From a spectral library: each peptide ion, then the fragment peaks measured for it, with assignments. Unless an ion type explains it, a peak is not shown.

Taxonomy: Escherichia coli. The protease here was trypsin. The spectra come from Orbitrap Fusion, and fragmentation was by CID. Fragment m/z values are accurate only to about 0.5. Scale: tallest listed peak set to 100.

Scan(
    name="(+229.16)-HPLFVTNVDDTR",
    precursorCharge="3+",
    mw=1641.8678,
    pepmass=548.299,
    data=[
    (367.19, 22, "b1"),
    (506.08, 30, "y4"),
    (569.36, 44, "b8^2"),
    (577.30, 34, "b3"),
    (605.21, 22, "y5"),
    (719.31, 67, "y6"),
    (820.40, 100, "y7"),
    (821.28, 16, "y7+i"),
    (823.43, 22, "b5"),
    (919.44, 50, "y8"),
    (1066.51, 20, "y9")
]
)
P(correct): 0.99

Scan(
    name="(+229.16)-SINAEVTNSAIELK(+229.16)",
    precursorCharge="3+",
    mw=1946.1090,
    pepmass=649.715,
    data=[
    (376.15, 46, "y1"),
    (489.25, 26, "y2"),
    (530.21, 16, "b8^2"),
    (573.24, 17, "b9^2"),
    (599.94, 100, "b10-18^2"),
    (608.68, 15, "b10^2"),
    (618.33, 41, "y3"),
    (619.27, 9, "y3+i"),
    (665.29, 33, "b11^2"),
    (720.93, 10, "b12-18^2"),
    (729.82, 52, "b12^2"),
    (731.41, 30, "y4"),
    (732.33, 9, "y4+i"),
    (744.29, 5, "b5"),
    (786.54, 70, "b13^2"),
    (802.39, 6, "y5"),
    (843.43, 10, "b6"),
    (844.44, 4, "b6+i"),
    (944.43, 3, "b7"),
    (1058.54, 5, "b8"),
    (1216.65, 6, "b10")
]
)
P(correct): 0.99

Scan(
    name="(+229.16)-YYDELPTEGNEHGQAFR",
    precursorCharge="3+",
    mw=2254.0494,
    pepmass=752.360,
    data=[
    (322.29, 5, "y2"),
    (358.17, 6, "y6^2"),
    (393.19, 8, "y3 or b1"),
    (508.40, 19, "y9^2"),
    (521.21, 6, "y4"),
    (556.34, 6, "b2"),
    (578.27, 43, "y5"),
    (579.20, 19, "y5+i"),
    (671.57, 74, "y12^2"),
    (715.35, 23, "y6"),
    (728.30, 5, "y13^2"),
    (800.28, 45, "b4"),
    (801.19, 20, "b4+i"),
    (839.56, 24, "b12^2"),
    (844.40, 10, "y7"),
    (885.43, 8, "a5"),
    (913.37, 100, "b5"),
    (914.38, 65, "b5+i"),
    (932.23, 16, "y16^2 or b14^2"),
    (958.41, 10, "y8"),
    (967.94, 22, "b15^2"),
    (1010.51, 5, "b6"),
    (1015.47, 24, "y9"),
    (1016.44, 14, "y9+i"),
    (1041.41, 20, "b16^2"),
    (1111.55, 5, "b7"),
    (1144.38, 5, "y10"),
    (1240.49, 11, "b8"),
    (1241.56, 10, "b8+i"),
    (1245.61, 6, "y11"),
    (1325.55, 6, "y12-17"),
    (1342.61, 10, "y12"),
    (1343.60, 10, "y12+i"),
    (1540.59, 5, "b11")
]
)
P(correct): 0.99

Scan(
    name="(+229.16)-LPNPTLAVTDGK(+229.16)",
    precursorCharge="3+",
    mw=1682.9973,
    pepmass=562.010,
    data=[
    (376.34, 11, "y1"),
    (377.26, 2, "y1+i"),
    (410.11, 7, "y6^2"),
    (424.30, 15, "b6-18^2"),
    (433.28, 40, "y2"),
    (434.35, 4, "y2+i"),
    (468.86, 48, "b7^2"),
    (518.31, 100, "b8^2"),
    (530.29, 2, "y3-18"),
    (548.27, 22, "y3"),
    (549.16, 2, "y3+i"),
    (554.31, 4, "b3"),
    (568.88, 9, "b9^2"),
    (626.31, 8, "b10^2"),
    (649.29, 34, "y4"),
    (650.40, 10, "y4+i"),
    (654.78, 8, "b11^2"),
    (734.33, 2, "b5-18"),
    (748.42, 6, "y5"),
    (749.23, 2, "y5+i"),
    (819.43, 2, "y6"),
    (865.50, 8, "b6"),
    (866.47, 3, "b6+i"),
    (936.54, 5, "b7"),
    (937.57, 2, "b7+i")
]
)
P(correct): 0.99